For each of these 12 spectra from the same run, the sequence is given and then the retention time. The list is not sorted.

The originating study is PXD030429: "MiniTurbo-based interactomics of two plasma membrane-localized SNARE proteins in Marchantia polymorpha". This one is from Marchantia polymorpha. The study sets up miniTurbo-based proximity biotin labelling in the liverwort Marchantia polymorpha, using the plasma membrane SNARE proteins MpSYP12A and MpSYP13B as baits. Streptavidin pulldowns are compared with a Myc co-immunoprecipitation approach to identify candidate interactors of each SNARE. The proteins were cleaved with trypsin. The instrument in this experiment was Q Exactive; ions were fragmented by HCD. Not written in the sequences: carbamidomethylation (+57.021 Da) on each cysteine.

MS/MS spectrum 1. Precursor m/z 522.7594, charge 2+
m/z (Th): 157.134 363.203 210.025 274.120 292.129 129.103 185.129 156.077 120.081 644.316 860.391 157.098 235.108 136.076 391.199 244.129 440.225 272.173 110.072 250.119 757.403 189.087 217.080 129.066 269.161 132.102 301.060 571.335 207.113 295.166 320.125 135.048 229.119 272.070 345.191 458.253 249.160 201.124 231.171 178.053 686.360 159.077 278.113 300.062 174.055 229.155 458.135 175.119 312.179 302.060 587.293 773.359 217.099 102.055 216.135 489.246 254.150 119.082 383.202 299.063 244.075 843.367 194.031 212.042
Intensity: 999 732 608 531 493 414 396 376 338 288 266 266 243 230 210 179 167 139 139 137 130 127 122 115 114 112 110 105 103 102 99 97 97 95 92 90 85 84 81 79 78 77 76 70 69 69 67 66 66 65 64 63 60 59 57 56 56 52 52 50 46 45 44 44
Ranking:
#1 ALSEGFGNLH 99%
Fragment assignments: 156.077: y1, 269.161: y2, 383.202: y3, 440.225: y4, 587.293: y5, 644.316: y6, 773.359: y7, 860.391: y8, 185.129: b2, 843.367: y8-17, 254.150: b3-18, 157.134: a2, 102.055: immonium E, 110.072: immonium H, 120.081: immonium F
Retention time: 53.7 min

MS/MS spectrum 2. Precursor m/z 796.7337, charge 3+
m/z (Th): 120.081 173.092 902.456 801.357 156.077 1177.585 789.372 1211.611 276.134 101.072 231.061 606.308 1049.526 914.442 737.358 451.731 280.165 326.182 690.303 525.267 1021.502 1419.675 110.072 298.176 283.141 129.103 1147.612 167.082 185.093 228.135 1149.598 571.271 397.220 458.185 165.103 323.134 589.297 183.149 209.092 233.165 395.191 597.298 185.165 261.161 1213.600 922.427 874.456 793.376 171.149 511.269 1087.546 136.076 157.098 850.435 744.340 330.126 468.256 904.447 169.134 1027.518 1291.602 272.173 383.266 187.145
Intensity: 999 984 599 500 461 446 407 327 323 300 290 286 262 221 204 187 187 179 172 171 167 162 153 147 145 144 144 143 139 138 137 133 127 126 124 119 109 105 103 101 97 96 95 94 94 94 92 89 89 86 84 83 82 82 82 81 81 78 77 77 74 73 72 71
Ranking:
#1 FRCPEVLFQPSLIGM(ox)EAAGIH 99%
Fragment assignments: 156.077: y1, 326.182: y3, 397.220: y4, 468.256: y5, 597.298: y6, 744.340: y7, 801.357: y8, 914.442: y9, 1027.518: y10, 1211.611: y12, 606.308: y12^2, 690.303: b5, 789.372: b6, 395.191: b6^2, 902.456: b7, 451.731: b7^2, 1049.526: b8, 525.267: b8^2, 1177.585: b9, 589.297: b9^2, 737.358: y8-64, 1147.612: y12-64, 874.456: a7, 157.098: int PS-28, 167.082: int PS-18, 185.093: int PS, 233.165: int LF-28, 261.161: int LF, 276.134: int FQ, 280.165: int PSL-18, 298.176: int PSL, 101.072: immonium Q, 110.072: immonium H, 120.081: immonium F
Retention time: 86.6 min

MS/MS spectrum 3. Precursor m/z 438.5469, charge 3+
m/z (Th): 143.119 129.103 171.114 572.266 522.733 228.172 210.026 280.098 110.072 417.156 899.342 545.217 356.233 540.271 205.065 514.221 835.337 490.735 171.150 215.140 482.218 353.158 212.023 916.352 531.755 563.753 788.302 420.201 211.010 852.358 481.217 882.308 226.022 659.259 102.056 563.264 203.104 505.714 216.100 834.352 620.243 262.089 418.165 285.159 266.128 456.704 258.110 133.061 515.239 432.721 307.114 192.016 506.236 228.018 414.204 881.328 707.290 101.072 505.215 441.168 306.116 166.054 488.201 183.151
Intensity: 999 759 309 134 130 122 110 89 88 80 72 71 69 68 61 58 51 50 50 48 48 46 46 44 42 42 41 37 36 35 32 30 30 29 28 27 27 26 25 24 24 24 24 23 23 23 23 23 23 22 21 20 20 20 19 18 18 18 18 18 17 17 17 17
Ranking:
#1 AVVKQENGAHM(ox)N 99%
Fragment assignments: 133.061: y1, 280.098: y2, 417.156: y3, 488.201: y4, 545.217: y5, 659.259: y6, 788.302: y7, 916.352: y8, 522.733: y9^2, 572.266: y10^2, 171.114: b2, 216.100: y2-64, 262.089: y2-18, 353.158: y3-64, 481.217: y5-64, 899.342: y8-17, 490.735: y9-64^2, 514.221: y9-17^2, 540.271: y10-64^2, 563.264: y10-18^2, 563.753: y10-17^2, 143.119: a2, 228.172: int VK, 258.110: int QE, 266.128: int GAH, 356.233: int VKQ, 101.072: immonium Q, 102.056: immonium E, 110.072: immonium H
Retention time: 5.4 min

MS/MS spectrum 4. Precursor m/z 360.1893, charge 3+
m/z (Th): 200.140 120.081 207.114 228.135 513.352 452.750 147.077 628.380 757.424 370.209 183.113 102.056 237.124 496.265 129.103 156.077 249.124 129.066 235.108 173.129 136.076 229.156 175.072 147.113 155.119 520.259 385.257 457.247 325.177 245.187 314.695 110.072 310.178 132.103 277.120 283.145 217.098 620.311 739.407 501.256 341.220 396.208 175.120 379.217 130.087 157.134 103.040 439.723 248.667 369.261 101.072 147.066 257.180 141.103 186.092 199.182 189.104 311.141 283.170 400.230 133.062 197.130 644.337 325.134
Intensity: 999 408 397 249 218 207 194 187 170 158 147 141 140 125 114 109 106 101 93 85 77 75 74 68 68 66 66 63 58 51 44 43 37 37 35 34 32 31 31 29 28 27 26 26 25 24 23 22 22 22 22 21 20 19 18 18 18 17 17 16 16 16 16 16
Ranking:
#1 SSFEDKRPL 99%
Fragment assignments: 132.103: y1, 229.156: y2, 385.257: y3, 513.352: y4, 257.180: y4^2, 628.380: y5, 314.695: y5^2, 757.424: y6, 379.217: y6^2, 452.750: y7^2, 496.265: y8^2, 175.072: b2, 248.667: y4-17^2, 739.407: y6-18, 370.209: y6-18^2, 147.077: a2, 400.230: int DKR, 102.056: immonium E, 120.081: immonium F
Retention time: 31.1 min

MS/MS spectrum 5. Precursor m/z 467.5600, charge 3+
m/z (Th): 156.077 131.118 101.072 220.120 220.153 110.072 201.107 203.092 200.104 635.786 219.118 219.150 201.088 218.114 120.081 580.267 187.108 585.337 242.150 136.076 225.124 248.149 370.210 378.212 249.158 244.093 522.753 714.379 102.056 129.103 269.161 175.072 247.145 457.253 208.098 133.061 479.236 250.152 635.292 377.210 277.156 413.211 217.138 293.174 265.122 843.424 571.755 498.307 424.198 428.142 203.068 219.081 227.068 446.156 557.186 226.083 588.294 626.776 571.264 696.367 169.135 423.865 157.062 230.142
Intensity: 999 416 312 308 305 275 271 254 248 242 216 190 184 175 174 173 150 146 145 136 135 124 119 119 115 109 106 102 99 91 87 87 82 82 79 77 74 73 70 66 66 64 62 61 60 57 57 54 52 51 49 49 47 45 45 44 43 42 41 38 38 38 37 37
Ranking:
#1 LQDSNEESKTIH 99%
Fragment assignments: 156.077: y1, 269.161: y2, 370.210: y3, 498.307: y4, 585.337: y5, 293.174: y5^2, 714.379: y6, 843.424: y7, 479.236: y8^2, 522.753: y9^2, 580.267: y10^2, 242.150: b2, 696.367: y6-18, 413.211: y7-18^2, 571.264: y10-18^2, 571.755: y10-17^2, 635.292: y11-18^2, 635.786: y11-17^2, 225.124: b2-17, 446.156: int DSNE, 101.072: immonium Q, 102.056: immonium E, 110.072: immonium H
Retention time: 16.2 min

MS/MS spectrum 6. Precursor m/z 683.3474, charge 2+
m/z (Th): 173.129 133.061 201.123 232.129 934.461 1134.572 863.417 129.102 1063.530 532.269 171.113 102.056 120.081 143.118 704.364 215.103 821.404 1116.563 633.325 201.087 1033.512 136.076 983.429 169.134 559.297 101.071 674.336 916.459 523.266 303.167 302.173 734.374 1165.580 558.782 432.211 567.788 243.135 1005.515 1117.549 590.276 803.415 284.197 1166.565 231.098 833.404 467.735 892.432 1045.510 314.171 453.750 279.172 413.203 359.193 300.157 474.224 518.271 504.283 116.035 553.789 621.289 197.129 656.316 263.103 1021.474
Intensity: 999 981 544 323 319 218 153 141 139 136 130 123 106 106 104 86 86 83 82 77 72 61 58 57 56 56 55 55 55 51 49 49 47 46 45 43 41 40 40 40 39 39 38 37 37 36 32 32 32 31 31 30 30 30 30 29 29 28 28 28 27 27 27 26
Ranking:
#1 TVTEKDFLEAVN 99%
Fragment assignments: 133.061: y1, 232.129: y2, 303.167: y3, 432.211: y4, 1165.580: y10, 201.123: b2, 302.173: b3, 674.336: b6, 821.404: b7, 1063.530: b9, 532.269: b9^2, 1134.572: b10, 567.788: b10^2, 116.035: y1-17, 215.103: y2-17, 413.203: b4-18, 1045.510: b9-18, 523.266: b9-18^2, 1116.563: b10-18, 1117.549: b10-17, 558.782: b10-18^2, 173.129: a2, 143.118: int AV-28, 171.113: int AV, 201.087: int EA, 231.098: int TE, 243.135: int LE, 263.103: int DF, 300.157: int EAV, 314.171: int LEA, 359.193: int TEK, 504.283: int KDFL, 102.056: immonium E, 120.081: immonium F
Retention time: 71.4 min

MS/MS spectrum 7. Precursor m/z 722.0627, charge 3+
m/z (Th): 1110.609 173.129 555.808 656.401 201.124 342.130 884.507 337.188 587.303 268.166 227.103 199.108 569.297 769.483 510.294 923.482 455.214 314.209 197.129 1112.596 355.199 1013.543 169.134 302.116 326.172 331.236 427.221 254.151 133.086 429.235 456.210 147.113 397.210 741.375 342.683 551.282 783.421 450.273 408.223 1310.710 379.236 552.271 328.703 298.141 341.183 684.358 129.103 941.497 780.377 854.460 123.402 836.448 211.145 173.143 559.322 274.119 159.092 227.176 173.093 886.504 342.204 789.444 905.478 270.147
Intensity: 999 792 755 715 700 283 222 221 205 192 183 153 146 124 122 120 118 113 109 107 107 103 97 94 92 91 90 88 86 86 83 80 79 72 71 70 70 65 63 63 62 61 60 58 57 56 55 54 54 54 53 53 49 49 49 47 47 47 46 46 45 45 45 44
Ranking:
#1 SLLDSAPVASLPEDIPLDALK 99%
Fragment assignments: 147.113: y1, 331.236: y3, 656.401: y6, 328.703: y6^2, 769.483: y7, 884.507: y8, 1013.543: y9, 1110.609: y10, 555.808: y10^2, 1310.710: y12, 789.444: y15^2, 201.124: b2, 314.209: b3, 429.235: b4, 587.303: b6, 684.358: b7, 783.421: b8, 854.460: b9, 941.497: b10, 129.103: y1-18, 569.297: b6-18, 836.448: b9-18, 923.482: b10-18, 173.129: a2, 169.134: int PV-28, 197.129: int PV, 199.108: int PE-28, 211.145: int LP, 227.103: int PE, 227.176: int LL, 268.166: int APV, 326.172: int DIP, 342.130: int PED, 342.204: int LLD, 355.199: int SAPV, 397.210: int PLDA, 427.221: int SLPE, 455.214: int LPED, 510.294: int PLDAL, 552.271: int PEDIP
Retention time: 95.1 min

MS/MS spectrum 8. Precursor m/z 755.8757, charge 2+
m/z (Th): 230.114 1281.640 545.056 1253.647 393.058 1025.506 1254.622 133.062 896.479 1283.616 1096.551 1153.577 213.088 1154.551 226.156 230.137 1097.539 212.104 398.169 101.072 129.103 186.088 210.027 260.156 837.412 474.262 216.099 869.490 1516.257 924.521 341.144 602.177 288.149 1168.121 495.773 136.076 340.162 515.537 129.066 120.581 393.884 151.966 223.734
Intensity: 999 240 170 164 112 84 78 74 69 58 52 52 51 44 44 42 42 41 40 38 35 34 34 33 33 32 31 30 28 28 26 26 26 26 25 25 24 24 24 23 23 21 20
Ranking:
#1 RMPVQGAGVEAGQPN 99%
Fragment assignments: 133.062: y1, 230.114: y2, 288.149: b2, 896.479: b9, 1096.551: b11, 1153.577: b12, 1281.640: b13, 212.104: y2-18, 213.088: y2-17, 340.162: y3-18, 341.144: y3-17, 398.169: y4-17, 260.156: a2, 1253.647: a13, 129.066: int GA, 186.088: int QG, 101.072: immonium Q
Retention time: 38.7 min

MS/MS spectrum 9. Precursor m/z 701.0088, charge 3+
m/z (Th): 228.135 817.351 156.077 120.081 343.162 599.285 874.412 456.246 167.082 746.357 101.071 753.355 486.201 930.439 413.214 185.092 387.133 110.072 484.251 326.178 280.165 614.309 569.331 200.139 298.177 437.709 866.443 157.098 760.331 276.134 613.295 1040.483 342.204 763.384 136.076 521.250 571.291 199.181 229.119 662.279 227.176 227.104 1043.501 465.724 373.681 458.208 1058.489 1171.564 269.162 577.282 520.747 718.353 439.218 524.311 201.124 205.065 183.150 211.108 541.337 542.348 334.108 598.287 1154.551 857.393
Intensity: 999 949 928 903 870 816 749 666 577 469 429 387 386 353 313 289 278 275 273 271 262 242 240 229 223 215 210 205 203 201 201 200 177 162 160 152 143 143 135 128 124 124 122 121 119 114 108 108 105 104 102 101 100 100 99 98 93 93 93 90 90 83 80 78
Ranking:
#1 CPEVLFQPSLIGM(ox)EASGIH 99%
Fragment assignments: 156.077: y1, 269.162: y2, 326.178: y3, 413.214: y4, 484.251: y5, 613.295: y6, 760.331: y7, 817.351: y8, 930.439: y9, 465.724: y9^2, 614.309: y12^2, 387.133: b3, 486.201: b4, 599.285: b5, 746.357: b6, 874.412: b7, 1058.489: b9, 1171.564: b10, 753.355: y8-64, 866.443: y9-64, 857.393: b7-17, 1040.483: b9-18, 1154.551: b10-17, 458.208: a4, 571.291: a5, 157.098: int PS-28, 167.082: int PS-18, 185.092: int PS, 199.181: int LI-28, 201.124: int SL, 205.065: int GM(ox), 211.108: int EV-18, 227.104: int PE, 227.176: int LI, 229.119: int EV, 276.134: int FQ, 280.165: int PSL-18, 298.177: int PSL, 334.108: int GM(ox)E, 342.204: int EVL, 101.071: immonium Q, 110.072: immonium H, 120.081: immonium F
Retention time: 86.9 min

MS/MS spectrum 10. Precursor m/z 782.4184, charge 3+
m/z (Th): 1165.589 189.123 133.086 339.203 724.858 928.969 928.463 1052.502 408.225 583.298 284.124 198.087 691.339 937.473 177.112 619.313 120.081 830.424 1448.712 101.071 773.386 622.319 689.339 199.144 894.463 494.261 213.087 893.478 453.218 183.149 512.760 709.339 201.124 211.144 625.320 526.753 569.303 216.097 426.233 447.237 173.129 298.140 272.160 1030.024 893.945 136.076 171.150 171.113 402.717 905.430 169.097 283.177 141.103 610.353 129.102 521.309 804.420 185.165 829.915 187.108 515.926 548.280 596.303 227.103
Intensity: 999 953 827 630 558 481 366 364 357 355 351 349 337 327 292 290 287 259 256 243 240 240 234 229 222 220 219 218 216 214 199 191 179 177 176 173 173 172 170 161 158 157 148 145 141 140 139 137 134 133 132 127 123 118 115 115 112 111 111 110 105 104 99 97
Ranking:
#1 APEILDHEFLPDAPIQSIAVVA 99%
Fragment assignments: 189.123: y2, 169.097: b2, 298.140: b3, 905.430: b8, 453.218: b8^2, 1052.502: b9, 526.753: b9^2, 1165.589: b10, 583.298: b10^2, 689.339: b12^2, 1448.712: b13, 724.858: b13^2, 773.386: b14^2, 829.915: b15^2, 893.945: b16^2, 937.473: b17^2, 171.113: y2-18, 928.463: b17-18^2, 928.969: b17-17^2, 141.103: a2, 171.150: int VV-28, 173.129: int SI-28, 183.149: int LP-28, 198.087: int QS-18, 199.144: int VV, 201.124: int SI, 211.144: int LP, 213.087: int PD, 216.097: int QS, 227.103: int PE, 272.160: int SIA, 284.124: int PDA, 339.203: int PIQ, 426.233: int PIQS, 494.261: int PDAPI, 610.353: int PIQSIA, 622.319: int PDAPIQ, 101.071: immonium Q, 120.081: immonium F
Retention time: 94.9 min

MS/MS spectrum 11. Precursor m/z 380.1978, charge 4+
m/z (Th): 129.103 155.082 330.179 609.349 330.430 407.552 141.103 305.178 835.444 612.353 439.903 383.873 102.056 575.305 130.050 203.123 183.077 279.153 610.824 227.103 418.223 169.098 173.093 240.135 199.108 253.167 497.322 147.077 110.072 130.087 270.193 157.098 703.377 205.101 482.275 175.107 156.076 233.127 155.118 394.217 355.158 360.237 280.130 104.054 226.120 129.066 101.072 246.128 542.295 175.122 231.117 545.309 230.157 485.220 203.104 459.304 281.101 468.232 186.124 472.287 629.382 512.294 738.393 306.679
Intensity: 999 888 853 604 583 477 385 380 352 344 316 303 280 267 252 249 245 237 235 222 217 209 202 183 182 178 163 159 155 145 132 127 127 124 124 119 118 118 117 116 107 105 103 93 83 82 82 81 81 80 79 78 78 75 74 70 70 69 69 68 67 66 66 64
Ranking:
#1 EAPAGEKPEPVRTH 99%
Fragment assignments: 156.076: y1, 129.066: y2^2, 512.294: y4, 609.349: y5, 305.178: y5^2, 738.393: y6, 835.444: y7, 418.223: y7^2, 279.153: y7^3, 482.275: y8^2, 575.305: y10^2, 383.873: y10^3, 610.824: y11^2, 407.552: y11^3, 439.903: y12^3, 330.179: y12^4, 183.077: b2-18, 280.130: b3-18, 102.056: a1, 173.093: a2, 226.120: int PAG, 240.135: int APA, 110.072: immonium H, 330.430: y12^4+i
Retention time: 17.4 min

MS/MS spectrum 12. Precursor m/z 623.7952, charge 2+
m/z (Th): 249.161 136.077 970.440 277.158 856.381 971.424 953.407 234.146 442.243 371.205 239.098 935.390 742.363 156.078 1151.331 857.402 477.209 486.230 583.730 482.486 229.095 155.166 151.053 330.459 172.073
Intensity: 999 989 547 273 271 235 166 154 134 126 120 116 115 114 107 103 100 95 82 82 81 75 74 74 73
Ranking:
#1 YLNGGGNEAHSK 99%
Fragment assignments: 234.146: y2, 371.205: y3, 442.243: y4, 970.440: y10, 277.158: b2, 953.407: y10-17, 477.209: y10-17^2, 249.161: a2, 172.073: int NG, 229.095: int NGG, 136.077: immonium Y
Retention time: 8.0 min